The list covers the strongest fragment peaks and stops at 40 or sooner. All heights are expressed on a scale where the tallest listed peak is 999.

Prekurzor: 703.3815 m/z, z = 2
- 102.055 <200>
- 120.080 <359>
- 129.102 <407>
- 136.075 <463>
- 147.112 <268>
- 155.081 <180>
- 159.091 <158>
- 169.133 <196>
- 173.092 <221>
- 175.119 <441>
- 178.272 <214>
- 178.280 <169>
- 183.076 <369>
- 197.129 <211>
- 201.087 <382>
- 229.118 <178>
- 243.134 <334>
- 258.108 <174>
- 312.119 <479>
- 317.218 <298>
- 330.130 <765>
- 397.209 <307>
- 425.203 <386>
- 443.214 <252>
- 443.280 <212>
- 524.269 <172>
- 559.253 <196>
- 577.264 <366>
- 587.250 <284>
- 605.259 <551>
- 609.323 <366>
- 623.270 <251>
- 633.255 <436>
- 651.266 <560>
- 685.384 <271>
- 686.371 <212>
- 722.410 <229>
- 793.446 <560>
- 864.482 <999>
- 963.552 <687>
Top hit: EAEIVAALYEGIK, probability 0.99
Modifications: none | Elemental formula: C64H104N14O21 | Precursor mass error: -1.1 ppm | Backbone bonds with an ion: 9 of 12 | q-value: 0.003 | Measured neutral mass: 1404.748 Da
Peak identities: 147.112 y1; 317.218 y3; 609.323 y5; 722.410 y6; 793.446 y7; 864.482 y8; 963.552 y9; 201.087 b2; 330.130 b3; 443.214 b4; 129.102 y1-H2O; 183.076 b2-H2O; 312.119 b3-H2O; 425.203 b4-H2O; 524.269 b5-H2O; 102.055 a1; 173.092 a2; 243.134 EI internal; 136.075 immonium Y

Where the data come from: The study asks whether two mirusvirus-like genomic elements in the marine protist Aurantiochytrium limacinum, an episome (AurliV-1) and a chromosomal integrant (AurliV-2), are expressed and produce virions. Proteomes of cells grown in standard medium and under starvation were compared by label-free DDA and DIA LC-MS/MS to detect and quantify viral proteins. Conditions of this sample: organism: Aurantiochytrium limacinum; strain: ATCC MYA-1381. Digestion was done with trypsin. Precursors were fragmented using HCD; instrument: Orbitrap Fusion Lumos.